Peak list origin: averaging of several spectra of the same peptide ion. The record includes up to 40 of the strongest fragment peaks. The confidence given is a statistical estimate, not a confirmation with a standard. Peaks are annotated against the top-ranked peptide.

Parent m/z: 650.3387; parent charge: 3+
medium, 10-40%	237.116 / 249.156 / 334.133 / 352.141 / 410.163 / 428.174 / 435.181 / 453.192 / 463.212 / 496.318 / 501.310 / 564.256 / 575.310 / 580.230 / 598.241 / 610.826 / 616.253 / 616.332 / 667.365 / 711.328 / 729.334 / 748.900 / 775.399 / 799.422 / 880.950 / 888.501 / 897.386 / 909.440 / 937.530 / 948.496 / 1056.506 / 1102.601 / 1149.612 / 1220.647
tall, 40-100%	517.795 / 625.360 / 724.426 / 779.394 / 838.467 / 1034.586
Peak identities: y4 (496.318), y5 (625.360), y6 (724.426), y7 (838.467), y8 (937.530), y9 (1034.586), y9++ (517.795), y10 (1149.612), y10++ (575.310), y11 (1220.647), y11++ (610.826), y12++ (667.365), y13++ (748.900), y14++ (799.422), y15++ (880.950), b4 (453.192), b5 (616.253), b6 (729.334), b3-H2O (334.133), b4-H2O (435.181), b5-H2O (598.241), b6-H2O (711.328), b8-H2O (897.386), internal SYT (352.141), internal YTY-H2O (410.163), internal YTY (428.174), internal YIAD (463.212)
First choice: TSYTYIADPVNVEHVLK
Estimated confidence: 99%
PTMs: none
Formula: C89H137N21O28
Calculated mass: 1947.9942 Da
Share of listed intensity explained: 75%
Bonds covered: 12 of 16
Residues the ladder does not order: T1-S2, H14-K17

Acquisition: This one is from Zea mays. Frag. method: CID.